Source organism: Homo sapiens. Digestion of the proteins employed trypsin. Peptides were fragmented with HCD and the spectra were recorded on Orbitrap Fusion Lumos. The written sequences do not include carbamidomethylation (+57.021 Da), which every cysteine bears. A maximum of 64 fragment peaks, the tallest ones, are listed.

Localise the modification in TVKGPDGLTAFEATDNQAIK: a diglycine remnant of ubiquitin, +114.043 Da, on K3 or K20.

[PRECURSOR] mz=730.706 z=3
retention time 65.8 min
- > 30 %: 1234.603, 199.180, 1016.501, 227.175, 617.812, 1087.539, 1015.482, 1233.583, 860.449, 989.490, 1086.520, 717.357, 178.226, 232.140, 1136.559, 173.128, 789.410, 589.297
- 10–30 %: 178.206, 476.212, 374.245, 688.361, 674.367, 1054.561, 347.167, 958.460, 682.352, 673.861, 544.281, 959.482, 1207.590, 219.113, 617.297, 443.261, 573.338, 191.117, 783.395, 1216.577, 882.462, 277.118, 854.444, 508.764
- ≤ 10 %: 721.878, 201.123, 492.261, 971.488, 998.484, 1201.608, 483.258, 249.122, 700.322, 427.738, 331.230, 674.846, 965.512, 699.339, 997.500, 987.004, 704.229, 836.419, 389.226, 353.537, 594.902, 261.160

y8 at 860.449, y9 at 989.490 and y10 at 1136.559: consistent with K3, not with K20. Modification site K3, peptide TVK[GG]GPDGLTAFEATDNQAIK.

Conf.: very strong, 99%
Labelled peaks:
173.128	a2
201.123	b2
331.230	y3
443.261	b3
483.258	b4-NH3
492.261	b9++
573.338	y5
688.361	y6
789.410	y7
860.449	y8
882.462	b8
965.512	b9-H2O
971.488	y9-H2O
989.490	y9
1054.561	b10
1136.559	y10
1201.608	b11
1207.590	y11